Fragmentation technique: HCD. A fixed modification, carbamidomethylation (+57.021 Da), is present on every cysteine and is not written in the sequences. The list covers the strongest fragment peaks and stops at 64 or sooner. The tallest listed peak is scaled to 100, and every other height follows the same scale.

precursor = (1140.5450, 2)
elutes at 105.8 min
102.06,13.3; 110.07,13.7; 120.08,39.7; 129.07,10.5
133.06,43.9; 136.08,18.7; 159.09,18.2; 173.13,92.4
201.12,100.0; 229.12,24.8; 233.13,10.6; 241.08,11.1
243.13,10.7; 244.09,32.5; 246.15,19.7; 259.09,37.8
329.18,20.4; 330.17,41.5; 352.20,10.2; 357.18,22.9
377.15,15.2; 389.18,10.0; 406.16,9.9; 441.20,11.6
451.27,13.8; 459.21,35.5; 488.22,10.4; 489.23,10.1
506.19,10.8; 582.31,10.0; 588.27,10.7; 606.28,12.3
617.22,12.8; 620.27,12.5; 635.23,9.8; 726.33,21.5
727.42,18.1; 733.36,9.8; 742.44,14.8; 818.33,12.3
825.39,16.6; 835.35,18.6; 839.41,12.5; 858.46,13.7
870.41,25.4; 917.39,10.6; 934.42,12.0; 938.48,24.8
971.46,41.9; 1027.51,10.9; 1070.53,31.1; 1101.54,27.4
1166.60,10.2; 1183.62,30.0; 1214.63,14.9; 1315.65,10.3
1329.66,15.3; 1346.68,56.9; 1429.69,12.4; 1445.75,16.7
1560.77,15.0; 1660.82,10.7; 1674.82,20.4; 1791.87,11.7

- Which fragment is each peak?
  133.06: y1+ | 246.15: y2+ | 489.23: y5+ | 620.27: y6+ | 733.36: y7+ | 870.41: y8+ | 971.46: y9+ | 1070.53: y10+ | 1183.62: y11+ | 1346.68: y12+ | 1445.75: y13+ | 1560.77: y14+ | 1674.82: y15+ | 201.12: b2+ | 330.17: b3+ | 459.21: b4+ | 606.28: b5+ | 835.35: b7+ | 934.42: b8+ | 1660.82: b14+ | 1791.87: b15+ | 229.12: y2-NH3+ | 1166.60: y11-NH3+ | 1329.66: y12-NH3+ | 441.20: b4-H2O+ | 588.27: b5-H2O+ | 818.33: b7-NH3+ | 917.39: b8-NH3+ | 173.13: a2+ | 129.07: int GA | 241.08: int EE-H2O | 243.13: int LE | 244.09: int GAD | 259.09: int EE | 352.20: int THL | 357.18: int GADL | 377.15: int FND | 406.16: int EEF | 451.27: int LVTH | 506.19: int EFND | 102.06: immonium E | 110.07: immonium H | 120.08: immonium F | 136.08: immonium Y

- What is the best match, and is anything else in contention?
  SLEEFNDVYLVTHLMGADLN
P(correct): 0.99

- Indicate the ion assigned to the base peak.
  That's b2+ at m/z 201.12, in other words the first 2 residues (SL), charge 1+.